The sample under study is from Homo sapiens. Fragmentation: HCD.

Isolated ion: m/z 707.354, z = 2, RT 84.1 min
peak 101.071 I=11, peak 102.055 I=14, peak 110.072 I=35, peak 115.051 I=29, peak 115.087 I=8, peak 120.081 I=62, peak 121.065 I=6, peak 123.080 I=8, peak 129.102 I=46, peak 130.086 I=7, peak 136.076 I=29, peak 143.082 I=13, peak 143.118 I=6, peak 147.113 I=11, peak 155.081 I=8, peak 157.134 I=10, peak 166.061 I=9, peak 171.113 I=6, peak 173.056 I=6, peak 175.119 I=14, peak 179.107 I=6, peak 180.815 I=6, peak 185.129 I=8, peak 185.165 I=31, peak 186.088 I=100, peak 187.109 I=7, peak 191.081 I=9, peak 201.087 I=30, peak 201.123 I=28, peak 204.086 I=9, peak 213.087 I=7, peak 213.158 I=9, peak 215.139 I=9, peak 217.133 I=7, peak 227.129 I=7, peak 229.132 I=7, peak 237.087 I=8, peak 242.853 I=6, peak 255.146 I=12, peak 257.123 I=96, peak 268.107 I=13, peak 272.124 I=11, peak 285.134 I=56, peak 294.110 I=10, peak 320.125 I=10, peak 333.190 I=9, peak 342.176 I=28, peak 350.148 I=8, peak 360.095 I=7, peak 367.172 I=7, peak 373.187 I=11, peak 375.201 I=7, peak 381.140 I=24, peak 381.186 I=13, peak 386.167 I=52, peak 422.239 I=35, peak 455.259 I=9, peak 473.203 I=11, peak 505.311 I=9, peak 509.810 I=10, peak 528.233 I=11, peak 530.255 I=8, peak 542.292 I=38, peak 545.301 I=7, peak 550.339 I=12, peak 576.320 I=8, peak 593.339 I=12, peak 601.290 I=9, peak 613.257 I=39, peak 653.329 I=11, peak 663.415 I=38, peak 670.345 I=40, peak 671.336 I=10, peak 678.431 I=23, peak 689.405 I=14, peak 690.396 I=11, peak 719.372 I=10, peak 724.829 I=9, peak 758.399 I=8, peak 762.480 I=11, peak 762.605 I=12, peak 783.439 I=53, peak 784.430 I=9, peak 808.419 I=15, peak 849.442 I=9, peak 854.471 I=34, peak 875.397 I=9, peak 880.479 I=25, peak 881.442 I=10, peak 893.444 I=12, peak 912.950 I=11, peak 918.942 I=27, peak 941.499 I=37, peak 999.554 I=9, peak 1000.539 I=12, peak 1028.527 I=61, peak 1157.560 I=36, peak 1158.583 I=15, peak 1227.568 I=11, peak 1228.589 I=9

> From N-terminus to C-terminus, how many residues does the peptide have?
14 residues in total.

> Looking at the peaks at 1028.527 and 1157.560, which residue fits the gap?
Subtraction gives 129.033, which matches the residue mass of glutamate (E) (129.043).

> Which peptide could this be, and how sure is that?
(+43.01)-AAAESSAIQSISHV
Est. probability: 0.99

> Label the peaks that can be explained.
imm(Q) 101.071, imm(E) 102.055, imm(H) 110.072, b(1) 115.051, b(2) 186.088, a(3) 229.132, y(2) 255.146, b(3) 257.123, internal AAE 272.124, y(3) 342.176, b(4) 386.167, y(4) 455.259, b(5) 473.203, y(5) 542.292, b(7)-H2O 613.257, y(6)-NH3 653.329, y(6) 670.345, y(7) 783.439, y(8) 854.471, y(9) 941.499, y(10) 1028.527, y(11) 1157.560

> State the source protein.
Histone-lysine N-methyltransferase MECOM (MECOM, Q03112), residues 1217 to 1230.

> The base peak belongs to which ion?
m/z 186.088 is labelled b(2), which refers to the first 2 residues (AA), charge 1+.